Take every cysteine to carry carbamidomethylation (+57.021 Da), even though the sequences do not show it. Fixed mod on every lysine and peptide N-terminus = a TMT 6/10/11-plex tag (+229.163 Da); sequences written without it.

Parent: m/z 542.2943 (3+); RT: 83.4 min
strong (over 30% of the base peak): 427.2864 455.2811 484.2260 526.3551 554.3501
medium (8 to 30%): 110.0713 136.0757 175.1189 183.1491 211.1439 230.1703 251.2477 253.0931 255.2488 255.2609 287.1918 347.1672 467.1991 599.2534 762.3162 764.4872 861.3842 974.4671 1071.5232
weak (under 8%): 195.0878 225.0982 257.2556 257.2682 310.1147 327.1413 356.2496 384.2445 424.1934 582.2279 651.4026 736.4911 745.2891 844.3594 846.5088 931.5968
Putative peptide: GPAVPIVYDHGDR
P(correct): 99%
Other candidates: none in contention
PTMs: only the fixed ones
Chemical formula: C70[13C]4H114N19[15N]O21
Precursor error: +2.4 ppm
Peak identities: 554.3501 = b4, 455.2811 = b3, 484.2260 = y4, 427.2864 = a3, 526.3551 = a4, 183.1491 = internal PI-CO, 762.3162 = y6, 861.3842 = y7, 287.1918 = b1, 175.1189 = y1, 110.0713 = imm H, 230.1703 = whole tag, 599.2534 = y5, 211.1439 = internal PI, 136.0757 = imm Y, 347.1672 = y3, 467.1991 = y4-NH3, 764.4872 = b6, 1071.5232 = y9, 974.4671 = y8, 253.0931 = internal DH, 384.2445 = b2, 736.4911 = a6, 310.1147 = internal DHG, 195.0878 = internal HG, 356.2496 = a2, 582.2279 = y5-NH3, 225.0982 = internal DH-CO, 745.2891 = y6-NH3, 651.4026 = b5, 844.3594 = y7-NH3

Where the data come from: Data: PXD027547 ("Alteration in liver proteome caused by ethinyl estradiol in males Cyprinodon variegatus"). The sample derives from Cyprinodon variegatus. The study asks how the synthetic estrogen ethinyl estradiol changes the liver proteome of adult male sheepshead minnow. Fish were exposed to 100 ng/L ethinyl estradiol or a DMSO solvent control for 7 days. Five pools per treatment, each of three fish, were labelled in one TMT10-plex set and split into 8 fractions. Sample details: run type: fraction series; material: liver; sex: male; TMT mix: 5 ethinyl estradiol 100 ng/L pools and 5 solvent control (DMSO) pools; time: 7 days exposure. Proteins were subjected to digestion with trypsin. The peptides were measured on LTQ Orbitrap Elite.